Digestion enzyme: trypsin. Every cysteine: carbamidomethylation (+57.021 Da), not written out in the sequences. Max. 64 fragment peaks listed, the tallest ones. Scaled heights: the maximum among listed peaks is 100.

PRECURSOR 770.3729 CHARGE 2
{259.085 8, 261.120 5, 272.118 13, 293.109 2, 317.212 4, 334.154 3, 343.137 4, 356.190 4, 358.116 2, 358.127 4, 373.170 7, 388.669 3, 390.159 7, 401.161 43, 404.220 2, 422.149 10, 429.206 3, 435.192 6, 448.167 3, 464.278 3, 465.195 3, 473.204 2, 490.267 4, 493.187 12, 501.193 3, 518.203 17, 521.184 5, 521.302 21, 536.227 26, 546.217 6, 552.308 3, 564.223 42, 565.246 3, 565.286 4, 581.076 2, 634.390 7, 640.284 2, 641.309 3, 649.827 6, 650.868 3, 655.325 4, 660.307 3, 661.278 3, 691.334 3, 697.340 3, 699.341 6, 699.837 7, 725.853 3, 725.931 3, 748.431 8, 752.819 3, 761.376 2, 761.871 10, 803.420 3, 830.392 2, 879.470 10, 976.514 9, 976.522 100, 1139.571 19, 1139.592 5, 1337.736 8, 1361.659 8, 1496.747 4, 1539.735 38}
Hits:
- AAEEYPMNLGFLGK | firm
Error: -8.2 ppm
Bonds covered: 10 of 13
What each peak is: {"261.120": "internal-YP", "272.118": "b3+", "293.109": "internal-EY", "317.212": "y3+", "373.170": "a4+", "401.161": "b4+", "422.149": "internal-EEY", "464.278": "y4+", "493.187": "internal-AEEY", "521.302": "y5+", "536.227": "a5+", "546.217": "b5-H2O+", "564.223": "b5+", "634.390": "y6+", "661.278": "b6+", "699.341": "y12++", "699.837": "y12++ iso1", "725.853": "y13-H2O++", "748.431": "y7+", "761.376": "precursor-H2O++", "761.871": "precursor-NH3++", "879.470": "y8+", "976.522": "y9+", "1139.592": "y10+", "1539.735": "precursor+"}